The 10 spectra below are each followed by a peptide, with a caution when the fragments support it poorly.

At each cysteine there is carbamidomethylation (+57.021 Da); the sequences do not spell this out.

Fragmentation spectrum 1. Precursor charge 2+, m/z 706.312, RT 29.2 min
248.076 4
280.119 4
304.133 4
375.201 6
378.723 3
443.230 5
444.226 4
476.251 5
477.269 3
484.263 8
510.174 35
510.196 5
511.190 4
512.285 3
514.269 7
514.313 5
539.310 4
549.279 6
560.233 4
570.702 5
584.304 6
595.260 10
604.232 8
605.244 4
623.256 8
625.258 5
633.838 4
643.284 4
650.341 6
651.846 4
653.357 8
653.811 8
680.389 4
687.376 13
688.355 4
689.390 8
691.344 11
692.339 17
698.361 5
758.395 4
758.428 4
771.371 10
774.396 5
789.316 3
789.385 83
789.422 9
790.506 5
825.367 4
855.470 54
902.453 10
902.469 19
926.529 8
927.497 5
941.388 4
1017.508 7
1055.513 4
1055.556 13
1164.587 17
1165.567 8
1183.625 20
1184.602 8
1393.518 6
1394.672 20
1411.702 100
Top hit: SCFDLPSETNNK - probable, 90%
Calculated mass: 1410.6085 Da; Order not fixed by the main ion series: S1-C2, S7-E8, N10-K12
Peak identities: y7 = 789.385, b4 = 510.174, y6 = 692.339, y10 = 1164.587, y7-H2O = 771.371, y8 = 902.453, a5 = 595.260, b5 = 623.256, y9 = 1017.508, y3 = 375.201, y8-NH3++ = 443.230, y4 = 476.251, b5-H2O = 605.244, b2 = 248.076, b7-H2O = 789.316

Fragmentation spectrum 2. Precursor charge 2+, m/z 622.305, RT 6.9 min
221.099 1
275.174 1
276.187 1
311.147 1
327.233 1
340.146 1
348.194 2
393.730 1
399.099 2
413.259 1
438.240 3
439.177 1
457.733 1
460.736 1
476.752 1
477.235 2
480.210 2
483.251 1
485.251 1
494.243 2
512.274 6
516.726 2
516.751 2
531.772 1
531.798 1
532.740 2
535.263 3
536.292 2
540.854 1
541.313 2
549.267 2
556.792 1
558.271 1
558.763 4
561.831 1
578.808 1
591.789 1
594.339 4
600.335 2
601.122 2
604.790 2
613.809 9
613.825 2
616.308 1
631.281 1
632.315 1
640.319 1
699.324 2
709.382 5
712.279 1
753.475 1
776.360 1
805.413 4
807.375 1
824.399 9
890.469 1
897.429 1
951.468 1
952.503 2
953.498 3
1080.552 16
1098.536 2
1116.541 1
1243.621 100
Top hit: YGAKDDRYGAK - secure, 99%
Calculated mass: 1242.5993 Da; Order not fixed by the main ion series: G9-A10
Peak identities: p = 1243.621, y10 = 1080.552, y7 = 824.399, p-NH3++ = 613.809, y9++ = 512.274, y6 = 709.382, y5 = 594.339, y4 = 438.240, b5 = 535.263, y8 = 952.503, b10++ = 549.267, y3 = 275.174, y7-NH3 = 807.375, b2 = 221.099, y10-H2O++ = 531.772, y8++ = 476.752

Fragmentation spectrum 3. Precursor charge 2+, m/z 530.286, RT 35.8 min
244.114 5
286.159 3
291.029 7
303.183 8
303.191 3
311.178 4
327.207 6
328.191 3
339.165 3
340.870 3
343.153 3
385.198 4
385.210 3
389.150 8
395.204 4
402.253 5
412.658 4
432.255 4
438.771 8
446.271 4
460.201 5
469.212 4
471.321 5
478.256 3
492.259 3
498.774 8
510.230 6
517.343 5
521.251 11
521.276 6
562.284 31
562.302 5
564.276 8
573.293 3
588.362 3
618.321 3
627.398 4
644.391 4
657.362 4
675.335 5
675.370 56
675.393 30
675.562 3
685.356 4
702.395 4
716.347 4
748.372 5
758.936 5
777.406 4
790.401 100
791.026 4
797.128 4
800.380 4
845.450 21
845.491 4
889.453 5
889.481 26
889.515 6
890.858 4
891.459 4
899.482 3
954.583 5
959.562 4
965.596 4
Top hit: GLVDLCVQR - secure, 99%
Calculated mass: 1058.5543 Da; Order not fixed by the main ion series: G1-L2, Q8-R9
Peak identities: y6 = 790.401, y5 = 675.370, y4 = 562.284, y2 = 303.183, y3 = 402.253, y7 = 889.453, internal LVD = 328.191, y2-NH3 = 286.159, b4 = 385.210

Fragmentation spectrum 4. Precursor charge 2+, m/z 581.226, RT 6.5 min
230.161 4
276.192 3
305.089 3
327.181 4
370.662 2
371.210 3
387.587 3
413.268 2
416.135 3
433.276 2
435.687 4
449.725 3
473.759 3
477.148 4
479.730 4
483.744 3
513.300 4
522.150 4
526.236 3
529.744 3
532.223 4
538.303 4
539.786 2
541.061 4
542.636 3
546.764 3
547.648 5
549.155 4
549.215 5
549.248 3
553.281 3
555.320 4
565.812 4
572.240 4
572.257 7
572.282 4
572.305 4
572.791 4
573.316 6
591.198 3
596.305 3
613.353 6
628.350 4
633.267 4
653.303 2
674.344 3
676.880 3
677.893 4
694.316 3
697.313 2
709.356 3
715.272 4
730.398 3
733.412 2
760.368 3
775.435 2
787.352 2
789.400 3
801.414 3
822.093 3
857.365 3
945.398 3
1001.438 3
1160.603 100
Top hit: CGSCGSYNTR - probable, 90%
Calculated mass: 1160.4339 Da; Order not fixed by the main ion series: G2-S3, Y7-R10
Peak identities: b5 = 522.150, y4 = 553.281, y7 = 857.365, b3 = 305.089, y9 = 1001.438, y6 = 697.313

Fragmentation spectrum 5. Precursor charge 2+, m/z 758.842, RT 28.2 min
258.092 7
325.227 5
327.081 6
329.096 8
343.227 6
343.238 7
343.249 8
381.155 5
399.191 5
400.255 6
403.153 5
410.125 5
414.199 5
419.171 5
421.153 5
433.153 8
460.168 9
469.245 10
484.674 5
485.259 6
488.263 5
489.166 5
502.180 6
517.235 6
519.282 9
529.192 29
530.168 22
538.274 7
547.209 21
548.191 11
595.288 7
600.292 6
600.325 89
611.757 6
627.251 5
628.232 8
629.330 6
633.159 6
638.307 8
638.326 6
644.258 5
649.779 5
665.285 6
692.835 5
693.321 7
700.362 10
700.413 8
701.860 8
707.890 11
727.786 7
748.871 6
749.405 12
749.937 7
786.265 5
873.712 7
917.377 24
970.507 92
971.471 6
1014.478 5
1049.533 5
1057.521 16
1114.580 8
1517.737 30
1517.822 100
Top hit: GGQCGSPCIPCPVK - probable, 90%
Calculated mass: 1515.6632 Da; Protein match: Defensin-like protein 47 (At3g16895, Q3E7C7); Species: Arabidopsis thaliana; Order not fixed by the main ion series: G1-G5, C8-I9, P10-C11, P12-K14
Peak identities: y8 = 970.507, y5 = 600.325, b6-H2O = 529.192, b9 = 917.377, b6-NH3 = 530.168, b6 = 547.209, y9 = 1057.521, b5 = 460.168, internal QCGS = 433.153, y3 = 343.238, y12-NH3++ = 693.321, y4-H2O = 485.259, b8-H2O = 786.265, b7 = 644.258, y3-H2O = 325.227

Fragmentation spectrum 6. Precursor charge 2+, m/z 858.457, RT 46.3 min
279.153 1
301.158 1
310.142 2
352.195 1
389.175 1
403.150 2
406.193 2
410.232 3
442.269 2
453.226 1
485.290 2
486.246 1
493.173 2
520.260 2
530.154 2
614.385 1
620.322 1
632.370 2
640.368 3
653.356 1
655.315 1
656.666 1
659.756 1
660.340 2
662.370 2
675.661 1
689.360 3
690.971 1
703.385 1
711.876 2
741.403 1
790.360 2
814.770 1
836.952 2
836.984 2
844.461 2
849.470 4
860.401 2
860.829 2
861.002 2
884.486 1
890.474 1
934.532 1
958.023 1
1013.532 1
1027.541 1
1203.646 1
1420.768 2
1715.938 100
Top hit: TSLRPETVEALICAR - uncertain, 60%
Peak identities: p-H2O++ = 849.470, y3 = 406.193, y6 = 703.385, b9 = 1013.532, b8 = 884.486

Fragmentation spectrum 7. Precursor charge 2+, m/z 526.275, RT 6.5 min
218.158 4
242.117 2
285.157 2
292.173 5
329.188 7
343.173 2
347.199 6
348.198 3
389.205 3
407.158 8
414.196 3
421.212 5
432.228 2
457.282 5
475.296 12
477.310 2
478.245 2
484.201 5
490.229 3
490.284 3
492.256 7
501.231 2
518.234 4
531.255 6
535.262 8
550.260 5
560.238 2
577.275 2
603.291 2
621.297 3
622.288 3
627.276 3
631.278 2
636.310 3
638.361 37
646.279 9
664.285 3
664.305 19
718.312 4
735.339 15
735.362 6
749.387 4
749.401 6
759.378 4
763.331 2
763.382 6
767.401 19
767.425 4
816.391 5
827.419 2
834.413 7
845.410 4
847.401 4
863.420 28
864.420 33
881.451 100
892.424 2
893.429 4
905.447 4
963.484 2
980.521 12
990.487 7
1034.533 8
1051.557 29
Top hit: AVNEYKEAK - secure, 99%
Calculated mass: 1050.5346 Da; Order not fixed by the main ion series: none
Peak identities: y7 = 881.451, y5 = 638.361, y7-NH3 = 864.420, p = 1051.557, y6 = 767.401, y8 = 980.521, y4 = 475.296, internal NEYK = 535.262, b7 = 834.413, y3-H2O = 329.188, internal YKEA = 492.256, y3 = 347.199, internal EYK = 421.212, y4-H2O = 457.282, b7-H2O = 816.391, internal EYKE = 550.260, y6-H2O = 749.387, b8 = 905.447, y8-NH3 = 963.484, b3 = 285.157, y7-H2O++ = 432.228, b5 = 577.275, b5-NH3 = 560.238

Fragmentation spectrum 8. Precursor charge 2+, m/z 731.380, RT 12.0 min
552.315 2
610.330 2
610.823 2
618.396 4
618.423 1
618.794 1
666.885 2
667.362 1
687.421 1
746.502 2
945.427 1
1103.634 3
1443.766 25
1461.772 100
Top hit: EIDDENKTLTKR - probable, 90%
Calculated mass: 1460.7471 Da; Order not fixed by the main ion series: E1-I2, D3-N6, L9-R12
Peak identities: y5 = 618.396, y6 = 746.502, y10++ = 610.330, b8 = 945.427

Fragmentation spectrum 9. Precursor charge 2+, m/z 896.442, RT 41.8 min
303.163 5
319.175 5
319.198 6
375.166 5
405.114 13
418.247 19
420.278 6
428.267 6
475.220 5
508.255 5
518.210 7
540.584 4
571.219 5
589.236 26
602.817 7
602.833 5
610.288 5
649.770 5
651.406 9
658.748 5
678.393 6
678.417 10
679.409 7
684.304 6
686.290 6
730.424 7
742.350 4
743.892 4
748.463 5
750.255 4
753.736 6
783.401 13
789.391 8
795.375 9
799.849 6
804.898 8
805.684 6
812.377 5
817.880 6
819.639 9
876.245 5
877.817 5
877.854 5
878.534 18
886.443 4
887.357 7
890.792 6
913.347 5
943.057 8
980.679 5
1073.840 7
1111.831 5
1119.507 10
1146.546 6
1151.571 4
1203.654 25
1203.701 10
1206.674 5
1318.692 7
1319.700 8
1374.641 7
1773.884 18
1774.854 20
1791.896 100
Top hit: ALCEDPNNTVFIVSGR - probable, 90%
Calculated mass: 1790.8621 Da; Order not fixed by the main ion series: A1-E4, T9-V10, F11-I12, S14-R16
Peak identities: p = 1791.896, b5 = 589.236, y11 = 1203.654, y4 = 418.247, y8 = 878.534, y14-H2O++ = 795.375, y12 isotope = 1319.700, b12 = 1374.641, y12 = 1318.692, y6 = 678.393, b6 = 686.290, b5-H2O = 571.219, y3 = 319.175

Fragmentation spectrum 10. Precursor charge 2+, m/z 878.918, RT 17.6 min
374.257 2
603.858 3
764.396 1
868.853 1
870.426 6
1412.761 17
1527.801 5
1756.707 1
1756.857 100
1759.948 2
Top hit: NDDPQTASRPWDKAR - uncertain, 60%
Peak identities: y12 = 1412.761, y3 = 374.257, y13++ = 764.396

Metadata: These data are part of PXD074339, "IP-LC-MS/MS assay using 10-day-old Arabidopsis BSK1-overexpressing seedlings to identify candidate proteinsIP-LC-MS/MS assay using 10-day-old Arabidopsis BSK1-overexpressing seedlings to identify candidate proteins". The material is from Arabidopsis thaliana. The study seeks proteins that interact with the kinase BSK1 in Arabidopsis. The sample: material: seedlings; time: 10 days; extract: anti-GFP immunoprecipitation. For digestion, trypsin was used. The instrument in this experiment was timsTOF Pro; ions were fragmented by CID.